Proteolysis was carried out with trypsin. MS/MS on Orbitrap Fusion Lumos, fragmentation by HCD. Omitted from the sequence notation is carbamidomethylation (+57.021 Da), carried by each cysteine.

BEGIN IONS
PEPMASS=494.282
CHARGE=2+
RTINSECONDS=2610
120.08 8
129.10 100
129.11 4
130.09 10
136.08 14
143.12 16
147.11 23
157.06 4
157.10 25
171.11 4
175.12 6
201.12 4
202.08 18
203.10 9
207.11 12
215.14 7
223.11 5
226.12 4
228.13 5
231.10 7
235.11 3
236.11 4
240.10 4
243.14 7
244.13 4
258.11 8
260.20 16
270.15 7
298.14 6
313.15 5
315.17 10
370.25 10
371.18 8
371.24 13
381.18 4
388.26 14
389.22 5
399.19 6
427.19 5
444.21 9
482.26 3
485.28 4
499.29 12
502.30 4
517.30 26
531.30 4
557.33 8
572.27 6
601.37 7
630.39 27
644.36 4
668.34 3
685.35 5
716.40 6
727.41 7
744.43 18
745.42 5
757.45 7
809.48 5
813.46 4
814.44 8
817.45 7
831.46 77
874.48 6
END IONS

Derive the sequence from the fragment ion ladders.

Precursor m/z = 494.282, charge = 2+, neutral mass = 986.549 Da.

Here is the y series, read from the C-terminus and starting from water plus a proton (19.018):
y1 147.11: +128.09 = K
y2 260.20: +113.09 = L/I
y3 388.26: +128.06 = Q
y4 517.30: +129.04 = E
y5 630.39: +113.09 = L/I
y6 744.43: +114.04 = N
y7 831.46: +87.03 = S
Gap from the last y ion to MH+: 156.10 = a gap (could be R, or G + V, in either order)

The b series is read from the N-terminus and starts from a proton (1.007):
b ion 157.10: +156.09 = a gap (could be R, or G + V, in either order)
b ion 244.13: +87.03 = S

From these steps alone: [156.09]SNLEQLK. L stands for leucine or isoleucine, which have the same mass.

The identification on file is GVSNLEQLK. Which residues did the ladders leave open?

- GV: calculated 156.090, observed 156.09
Total: 986.540 Da calculated, 986.549 Da from the precursor.

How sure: 99%
Peak annotations: a2 at 129.10 | y7 at 831.46 | y5 at 630.39 | y4 at 517.30 | b2 at 157.10 | y1 at 147.11 | internal SN at 202.08 | y6 at 744.43 | y2 at 260.20 | y3 at 388.26 | y4-H2O at 499.29 | y3-H2O at 370.25 | internal SNL at 315.17 | y1-NH3 at 130.09 | internal SNLE at 444.21 | y7-NH3 at 814.44 | internal EQ at 258.11 | internal LE-CO at 215.14 | internal LE at 243.14 | y6-NH3 at 727.41 | internal NL at 228.13 | b3-H2O at 226.12 | precursor-H2O++ at 485.28 | internal EQ-H2O at 240.10 | b3 at 244.13 | y7-H2O at 813.46